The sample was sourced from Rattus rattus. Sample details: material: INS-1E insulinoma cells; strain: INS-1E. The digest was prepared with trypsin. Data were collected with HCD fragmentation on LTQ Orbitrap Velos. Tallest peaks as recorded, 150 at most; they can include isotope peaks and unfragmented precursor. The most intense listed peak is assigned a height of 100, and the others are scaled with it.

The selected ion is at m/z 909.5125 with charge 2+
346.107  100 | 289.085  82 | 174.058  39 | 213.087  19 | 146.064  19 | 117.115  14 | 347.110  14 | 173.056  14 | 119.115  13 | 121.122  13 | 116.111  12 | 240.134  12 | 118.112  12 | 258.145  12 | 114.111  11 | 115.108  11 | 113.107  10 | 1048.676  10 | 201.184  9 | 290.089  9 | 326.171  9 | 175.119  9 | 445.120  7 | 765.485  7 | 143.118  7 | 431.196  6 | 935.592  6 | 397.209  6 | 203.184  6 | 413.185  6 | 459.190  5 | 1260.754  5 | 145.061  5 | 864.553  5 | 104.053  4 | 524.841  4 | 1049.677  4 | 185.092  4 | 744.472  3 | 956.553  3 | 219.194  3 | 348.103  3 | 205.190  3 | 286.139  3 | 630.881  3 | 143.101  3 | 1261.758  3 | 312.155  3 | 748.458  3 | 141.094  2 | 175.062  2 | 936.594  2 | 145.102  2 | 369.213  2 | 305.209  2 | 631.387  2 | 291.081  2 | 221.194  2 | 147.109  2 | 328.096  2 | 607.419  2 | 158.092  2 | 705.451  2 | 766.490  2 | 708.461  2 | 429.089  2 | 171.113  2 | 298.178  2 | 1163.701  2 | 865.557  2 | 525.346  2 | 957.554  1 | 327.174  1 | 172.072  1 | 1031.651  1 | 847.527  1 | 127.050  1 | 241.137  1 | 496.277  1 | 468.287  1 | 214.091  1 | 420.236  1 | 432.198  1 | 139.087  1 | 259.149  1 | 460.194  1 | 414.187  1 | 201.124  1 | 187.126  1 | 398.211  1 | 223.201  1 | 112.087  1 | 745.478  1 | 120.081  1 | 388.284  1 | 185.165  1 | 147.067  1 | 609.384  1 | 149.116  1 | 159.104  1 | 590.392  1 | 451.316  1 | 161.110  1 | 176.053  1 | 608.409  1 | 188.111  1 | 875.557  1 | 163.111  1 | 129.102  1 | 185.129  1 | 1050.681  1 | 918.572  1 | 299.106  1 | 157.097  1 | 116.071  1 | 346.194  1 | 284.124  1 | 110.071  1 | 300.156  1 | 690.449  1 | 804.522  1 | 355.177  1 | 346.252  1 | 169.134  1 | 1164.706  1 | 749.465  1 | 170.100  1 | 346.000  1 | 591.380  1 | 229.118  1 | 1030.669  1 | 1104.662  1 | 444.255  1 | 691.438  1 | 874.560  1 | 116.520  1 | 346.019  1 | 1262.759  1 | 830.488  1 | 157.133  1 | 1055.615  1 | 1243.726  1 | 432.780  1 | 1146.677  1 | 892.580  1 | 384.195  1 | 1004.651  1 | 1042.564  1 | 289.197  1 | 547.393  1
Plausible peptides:
#1 [+42.0106]-MDGIVPDIAVGTK[+304.2054]R, 0.90
Modifications: acetylation on the N-terminus and an iTRAQ 8-plex tag on K13
Molecular formula: C72[13C]7H136N21[15N]O24S
Monoisotopic mass: 1817.0024 Da
Protein match: Polypyrimidine tract-binding protein 1 (Ptbp1, Q00438)
Observed mass: 1817.010 Da
Order not shown by the fragments: none
Peak assignments:
mz,ion
104.05,imm. M
112.09,imm. R-NH3
113.11,reporter ion
114.11,reporter ion
115.11,reporter ion
116.11,reporter ion
117.12,reporter ion
118.11,reporter ion
119.12,reporter ion
121.12,reporter ion
129.10,VG-CO internal
143.12,GI-CO internal
145.06,DG-CO internal
146.06,a1
147.07,a1 isotope
157.10,VG internal
157.13,IA-CO internal
158.09,y1-NH3
171.11,GI internal
173.06,DG internal
174.06,b1
175.06,b1 isotope
175.12,y1
185.09,PD-CO internal
185.13,IA internal
201.12,DI-CO internal
213.09,PD internal
214.09,PD internal isotope
229.12,DI internal
240.13,VGT-H2O internal
241.14,VGT-H2O internal isotope
258.15,VGT internal
259.15,VGT internal isotope
286.14,DGI internal
289.09,b2
290.09,b2 isotope
300.16,DIA internal
305.21,cleaved tag
312.16,VPD internal
326.17,PDI internal
327.17,PDI internal isotope
328.10,b3-H2O
346.11,b3
347.11,b3 isotope
397.21,PDIA internal
398.21,PDIA internal isotope
431.20,a4
432.20,a4 isotope
459.19,b4
460.19,b4 isotope
496.28,PDIAV internal
524.84,y7++
525.35,y7++ isotope
590.39,y2-NH3
591.38,GTK[+304.2054] internal
607.42,y2
630.88,y9++
631.39,y9++ isotope
690.45,y3-H2O
691.44,y3-NH3
708.46,y3
748.46,y4-NH3
749.47,y4-NH3 isotope
765.49,y4
766.49,y4 isotope
847.53,y5-NH3
864.55,y5
865.56,y5 isotope
918.57,y6-NH3
935.59,y6
936.59,y6 isotope
1030.67,y7-H2O
1031.65,y7-NH3
1048.68,y7
1049.68,y7 isotope
1050.68,y7 2nd isotope
1146.68,y8-NH3
1163.70,y8
1164.71,y8 isotope
1243.73,y9-NH3
1260.75,y9
1261.76,y9 isotope
1262.76,y9 2nd isotope